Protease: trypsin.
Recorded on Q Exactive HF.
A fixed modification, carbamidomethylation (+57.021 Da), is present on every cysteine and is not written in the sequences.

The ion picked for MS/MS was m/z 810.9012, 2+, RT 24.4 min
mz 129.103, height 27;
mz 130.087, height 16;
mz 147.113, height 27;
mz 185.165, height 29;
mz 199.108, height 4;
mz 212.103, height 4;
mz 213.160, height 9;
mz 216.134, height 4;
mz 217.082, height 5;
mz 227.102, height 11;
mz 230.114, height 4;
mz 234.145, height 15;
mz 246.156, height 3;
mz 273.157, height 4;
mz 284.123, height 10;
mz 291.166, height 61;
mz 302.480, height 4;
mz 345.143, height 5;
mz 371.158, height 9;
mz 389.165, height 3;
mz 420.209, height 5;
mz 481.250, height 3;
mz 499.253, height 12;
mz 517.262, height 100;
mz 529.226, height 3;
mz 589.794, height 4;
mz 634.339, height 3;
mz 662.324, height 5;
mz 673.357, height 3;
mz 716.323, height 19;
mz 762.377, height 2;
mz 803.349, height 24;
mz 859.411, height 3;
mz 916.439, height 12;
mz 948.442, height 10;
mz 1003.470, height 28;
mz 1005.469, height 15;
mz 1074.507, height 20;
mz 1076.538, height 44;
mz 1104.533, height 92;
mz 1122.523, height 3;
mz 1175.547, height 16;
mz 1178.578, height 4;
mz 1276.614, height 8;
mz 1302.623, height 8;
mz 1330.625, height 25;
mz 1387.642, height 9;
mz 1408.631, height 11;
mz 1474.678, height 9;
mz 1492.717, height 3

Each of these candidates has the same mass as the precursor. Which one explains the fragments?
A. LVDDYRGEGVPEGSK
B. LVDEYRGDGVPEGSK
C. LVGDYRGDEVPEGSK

Answer: A
Totals of matched b and y ions: 18 for A, 14 for B and 12 for C.

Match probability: 0.99
Interpreted peaks: 129.103: y_1-18, 130.087: y_1-17, 147.113: y_1, 185.165: a_2, 199.108: internal PE-28, 213.160: b_2, 216.134: y_2-18, 227.102: internal PE, 234.145: y_2, 273.157: y_3-18, 284.123: internal PEG, 291.166: y_3, 371.158: internal PEGS, 420.209: y_4, 499.253: y_5-18, 517.262: y_5, 589.794: y_11^2, 673.357: y_7, 762.377: b_6, 859.411: y_9, 948.442: b_8, 1005.469: b_9, 1076.538: a_10, 1104.533: b_10, 1178.578: y_11, 1302.623: a_12, 1330.625: b_12, 1387.642: b_13, 1408.631: y_13, 1474.678: b_14
Probable second peptide in the scan: SEQTTASLSPEDEAR (2+, m/z 810.87): 217.082: b_2, 246.156: y_2, 345.143: b_3, 716.323: y_6, 803.349: y_7, 916.439: y_8, 1003.470: y_9, 1074.507: y_10, 1175.547: y_11